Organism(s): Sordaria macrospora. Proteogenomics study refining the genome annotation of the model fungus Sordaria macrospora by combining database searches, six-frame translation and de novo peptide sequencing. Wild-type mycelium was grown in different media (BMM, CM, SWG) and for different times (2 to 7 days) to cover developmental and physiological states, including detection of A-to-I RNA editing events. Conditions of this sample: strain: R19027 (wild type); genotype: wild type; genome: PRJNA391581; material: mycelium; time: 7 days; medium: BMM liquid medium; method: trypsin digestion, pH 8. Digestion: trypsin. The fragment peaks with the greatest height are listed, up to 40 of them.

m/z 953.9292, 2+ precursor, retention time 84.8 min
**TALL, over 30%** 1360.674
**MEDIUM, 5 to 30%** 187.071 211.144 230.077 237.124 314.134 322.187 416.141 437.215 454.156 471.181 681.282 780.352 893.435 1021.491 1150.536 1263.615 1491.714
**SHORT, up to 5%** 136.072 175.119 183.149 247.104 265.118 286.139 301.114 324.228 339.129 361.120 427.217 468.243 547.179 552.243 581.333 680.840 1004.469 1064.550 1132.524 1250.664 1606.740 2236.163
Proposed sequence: GENDMPLEQIVEDDFR
Certainty: 0.99
Matched intensity: 80%
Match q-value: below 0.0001
Taxon: Sordaria macrospora
Precursor neutral mass: 1905.844 Da
Annotation:
ion	m/z
y1	175.119
internal PL-CO	183.149
b2	187.071
internal PL	211.144
internal ND	230.077
b3	301.114
y2	322.187
internal NDM	361.120
b4	416.141
y3	437.215
internal PLEQ	468.243
b5	547.179
y4	552.243
internal PLEQI	581.333
y11++	680.840
y5	681.282
y6	780.352
y7	893.435
y8-NH3	1004.469
y8	1021.491
y9-H2O	1132.524
y9	1150.536
y10	1263.615
y11	1360.674
y12	1491.714
y13	1606.740